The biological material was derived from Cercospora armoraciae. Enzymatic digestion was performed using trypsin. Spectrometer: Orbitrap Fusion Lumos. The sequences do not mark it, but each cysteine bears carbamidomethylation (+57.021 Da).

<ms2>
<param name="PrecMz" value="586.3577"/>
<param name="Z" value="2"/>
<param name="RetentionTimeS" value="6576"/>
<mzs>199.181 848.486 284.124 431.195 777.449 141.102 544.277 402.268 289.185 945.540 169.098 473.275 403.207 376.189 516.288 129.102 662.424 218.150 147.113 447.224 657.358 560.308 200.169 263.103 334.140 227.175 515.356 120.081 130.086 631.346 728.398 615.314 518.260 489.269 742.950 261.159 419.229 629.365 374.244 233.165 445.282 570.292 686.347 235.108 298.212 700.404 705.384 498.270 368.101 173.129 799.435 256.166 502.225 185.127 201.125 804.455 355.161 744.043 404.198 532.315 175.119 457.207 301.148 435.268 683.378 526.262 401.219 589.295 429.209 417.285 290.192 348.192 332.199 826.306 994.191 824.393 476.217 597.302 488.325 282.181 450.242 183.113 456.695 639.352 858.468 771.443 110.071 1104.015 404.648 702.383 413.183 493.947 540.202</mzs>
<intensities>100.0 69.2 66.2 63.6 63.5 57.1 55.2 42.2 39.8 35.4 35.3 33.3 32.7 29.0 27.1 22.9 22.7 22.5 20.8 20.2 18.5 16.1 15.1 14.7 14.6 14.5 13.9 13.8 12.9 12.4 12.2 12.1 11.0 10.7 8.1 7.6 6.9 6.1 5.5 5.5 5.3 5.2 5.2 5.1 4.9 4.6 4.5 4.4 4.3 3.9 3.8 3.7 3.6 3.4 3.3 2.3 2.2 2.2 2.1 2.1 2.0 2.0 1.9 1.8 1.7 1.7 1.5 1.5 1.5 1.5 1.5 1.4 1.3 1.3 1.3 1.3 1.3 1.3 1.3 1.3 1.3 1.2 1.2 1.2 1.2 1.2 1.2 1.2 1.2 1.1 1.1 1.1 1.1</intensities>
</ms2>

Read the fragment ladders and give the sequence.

With m/z 586.3577 and charge 2+, the precursor has a neutral mass of 1170.701 Da.

y series, read from the C-terminus, starting from water plus a proton (19.018):
y1 147.113: +128.095 = K
y2 218.150: +71.037 = A
y3 289.185: +71.035 = A
y4 402.268: +113.083 = L/I
y5 515.356: +113.088 = L/I
y6 662.424: +147.068 = F
y7 777.449: +115.025 = D
y8 848.486: +71.037 = A
y9 945.540: +97.054 = P
Taking the last y ion from MH+ leaves 226.17 = maybe L/I + L/I

The b ions, taken from the N-terminus, build up from a proton (1.007):
b2 227.175: +226.168 = maybe L/I + L/I
b(n) 657.358: +430.183 = a stretch that the mass alone does not identify

The steps fix (226.168 Da)PADFLLAAK, where a mass stands for residues that they leave open. L = Leu or Ile.

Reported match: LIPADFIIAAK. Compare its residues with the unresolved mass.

LI weighs 226.168, for the gap of 226.168.
Total: 1170.701 Da calculated, 1170.701 Da from the precursor.

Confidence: 0.99
Fragment ions:
y1 147.113
y2 218.150
y3 289.185
y4 402.268
y5 515.356
y6 662.424
y7 777.449
y8 848.486
y9 945.540
y9²⁺ 473.275
b2 227.175
b6 657.358
y1-H2O 129.102
y1-NH3 130.086
y2-NH3 201.125
b6-H2O 639.352
a2 199.181
a6 629.365
PA-CO internal 141.102
PA internal 169.098
IA internal 185.127
FI-CO internal 233.165
DF-CO internal 235.108
IAA internal 256.166
FI internal 261.159
DF internal 263.103
IPA internal 282.181
PAD internal 284.124
IIA internal 298.212
ADF internal 334.140
FII internal 374.244
DFI internal 376.189
PADF internal 431.195
FIIA internal 445.282
ADFI internal 447.224
DFII internal 489.269
PADFI internal 544.277
Imm-F 120.081